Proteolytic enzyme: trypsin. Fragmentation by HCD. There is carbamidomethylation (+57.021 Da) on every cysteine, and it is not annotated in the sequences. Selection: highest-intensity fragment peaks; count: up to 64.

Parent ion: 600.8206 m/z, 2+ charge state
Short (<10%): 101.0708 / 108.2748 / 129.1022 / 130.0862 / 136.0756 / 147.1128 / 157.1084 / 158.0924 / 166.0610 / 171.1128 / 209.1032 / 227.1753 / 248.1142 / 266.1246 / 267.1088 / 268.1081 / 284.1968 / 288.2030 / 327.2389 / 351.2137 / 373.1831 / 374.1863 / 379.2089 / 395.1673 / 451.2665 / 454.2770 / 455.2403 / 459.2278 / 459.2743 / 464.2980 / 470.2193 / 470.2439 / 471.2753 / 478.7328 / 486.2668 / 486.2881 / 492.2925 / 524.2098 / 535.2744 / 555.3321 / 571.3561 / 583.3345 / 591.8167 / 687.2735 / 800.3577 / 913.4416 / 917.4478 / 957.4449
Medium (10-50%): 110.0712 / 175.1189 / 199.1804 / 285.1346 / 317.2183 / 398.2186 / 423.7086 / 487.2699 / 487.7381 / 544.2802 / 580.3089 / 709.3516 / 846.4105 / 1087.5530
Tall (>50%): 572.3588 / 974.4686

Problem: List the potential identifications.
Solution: ILGAHEEYIR
Confidence in the match: firm, 99%

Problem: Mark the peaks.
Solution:
y8+ 974.47
y9++ 544.28
y6++ 423.71
y8++ 487.74
a2+ 199.18
y5+ 709.35
y6+ 846.41
immonium H 110.07
y4+ 580.31
y9+ 1087.55
y1+ 175.12
b3+ 284.20
b2+ 227.18
y7++ 459.23
y7+ 917.45
y3+ 451.27
internal-GAH 266.12
immonium Y 136.08
b8+ 913.44
a5+ 464.30
internal-LGAH 379.21
internal-LG 171.11
y8-NH3+ 957.44
y9-H2O++ 535.27
internal-AH 209.10
b5+ 492.29
y2+ 288.20
internal-HE 267.11
y8-H2O++ 478.73
y1-H2O+ 157.11
p-H2O++ 591.82
y1-NH3+ 158.09
internal-GAHE 395.17

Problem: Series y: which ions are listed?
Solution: y1, y2, y3, y4, y5, y6, y7, y8 and y9.

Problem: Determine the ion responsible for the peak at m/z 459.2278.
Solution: The peak at m/z 459.2278 belongs to y7++, i.e. the last 7 residues (AHEEYIR), charge 2+.

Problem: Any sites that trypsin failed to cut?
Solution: No missed sites.

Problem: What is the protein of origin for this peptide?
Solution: Plasminogen (Plg, P20918), residues 638 to 647.